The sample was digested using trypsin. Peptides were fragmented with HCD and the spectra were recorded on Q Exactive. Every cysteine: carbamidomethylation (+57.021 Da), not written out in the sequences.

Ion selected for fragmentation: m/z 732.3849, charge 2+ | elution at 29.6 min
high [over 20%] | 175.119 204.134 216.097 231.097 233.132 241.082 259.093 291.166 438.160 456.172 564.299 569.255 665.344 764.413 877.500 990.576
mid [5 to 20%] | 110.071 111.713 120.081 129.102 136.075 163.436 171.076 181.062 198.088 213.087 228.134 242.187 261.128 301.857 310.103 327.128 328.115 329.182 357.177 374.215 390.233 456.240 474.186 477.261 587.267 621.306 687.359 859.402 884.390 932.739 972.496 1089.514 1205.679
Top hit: EESQLIVTSSVSGK, 0.99
Elemental formula: C61H106N16O25
Intensity explained: 67%
Bonds covered: 10 of 13
Measured neutral mass: 1462.755 Da
Fragment annotation:
- 204.134: y2+ +GK
- 291.166: y3+ +S
- 390.233: y4+ +V
- 477.261: y5+ +S
- 564.299: y6+ +S
- 665.344: y7+ +T
- 764.413: y8+ +V
- 877.500: y9+ +I
- 990.576: y10+ +L
- 1205.679: y12+ +SQ
- 259.093: b2+ +EE
- 474.186: b4+ +SQ
- 587.267: b5+ +L
- 129.102: y1-H2O+
- 241.082: b2-H2O+
- 328.115: b3-H2O+
- 456.172: b4-H2O+
- 569.255: b5-H2O+
- 231.097: a2+
- 198.088: internal-SQ-H2O
- 216.097: internal-SQ
- 329.182: internal-SQL